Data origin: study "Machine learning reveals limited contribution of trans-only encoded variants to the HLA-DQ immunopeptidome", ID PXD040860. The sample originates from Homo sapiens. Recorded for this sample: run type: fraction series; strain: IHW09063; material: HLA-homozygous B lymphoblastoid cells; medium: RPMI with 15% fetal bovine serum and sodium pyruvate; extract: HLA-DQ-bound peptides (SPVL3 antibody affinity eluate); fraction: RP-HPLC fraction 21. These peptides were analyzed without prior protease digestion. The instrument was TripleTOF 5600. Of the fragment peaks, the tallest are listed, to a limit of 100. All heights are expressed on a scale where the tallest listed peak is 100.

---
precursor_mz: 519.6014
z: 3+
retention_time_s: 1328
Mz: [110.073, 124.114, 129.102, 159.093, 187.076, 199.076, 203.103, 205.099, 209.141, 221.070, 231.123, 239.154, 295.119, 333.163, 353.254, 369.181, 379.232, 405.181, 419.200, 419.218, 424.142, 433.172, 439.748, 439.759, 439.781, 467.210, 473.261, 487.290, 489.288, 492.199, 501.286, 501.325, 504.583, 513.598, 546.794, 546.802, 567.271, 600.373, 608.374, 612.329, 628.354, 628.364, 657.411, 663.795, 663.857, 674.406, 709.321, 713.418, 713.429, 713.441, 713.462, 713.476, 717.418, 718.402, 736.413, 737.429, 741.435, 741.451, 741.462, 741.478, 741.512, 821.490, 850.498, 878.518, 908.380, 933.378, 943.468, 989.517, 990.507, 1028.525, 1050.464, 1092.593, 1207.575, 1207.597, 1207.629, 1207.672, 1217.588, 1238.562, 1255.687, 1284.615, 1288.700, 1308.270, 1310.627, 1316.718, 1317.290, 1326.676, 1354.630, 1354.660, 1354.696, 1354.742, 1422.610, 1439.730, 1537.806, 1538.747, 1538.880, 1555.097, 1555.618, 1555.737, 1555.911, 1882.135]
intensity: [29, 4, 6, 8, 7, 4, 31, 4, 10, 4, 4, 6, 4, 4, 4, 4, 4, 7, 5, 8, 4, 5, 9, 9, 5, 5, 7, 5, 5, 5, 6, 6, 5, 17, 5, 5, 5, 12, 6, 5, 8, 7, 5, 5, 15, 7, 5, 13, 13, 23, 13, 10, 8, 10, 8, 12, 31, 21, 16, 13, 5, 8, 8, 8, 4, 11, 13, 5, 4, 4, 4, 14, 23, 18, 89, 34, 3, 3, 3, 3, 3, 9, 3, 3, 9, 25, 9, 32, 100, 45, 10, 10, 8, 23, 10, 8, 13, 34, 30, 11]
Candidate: VPRGAFIHVDDFPS
Posterior probability: 99%
Mods: none
Formula: C72H105N19O20
Precursor mass error: +2.6 ppm
Bonds covered: 7 of 13
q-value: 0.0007
Source protein: Alpha-(1,3)-fucosyltransferase 4 (FUT4, P22083)
Location: 451-464
Protein's organism: Homo sapiens
Neutral mass: 1555.782 Da
Assignments: 1354.696 -> b12, 1207.629 -> b11, 741.435 -> b7, 203.103 -> y2, 110.073 -> imm(H), 713.441 -> a7, 513.598 -> precursor-H2O+++, 1092.593 -> b10, 1439.730 -> y13-H2O, 439.748 -> b8++, 878.518 -> b8, 850.498 -> a8, 628.354 -> b6, 546.802 -> b10++, 489.288 -> b9++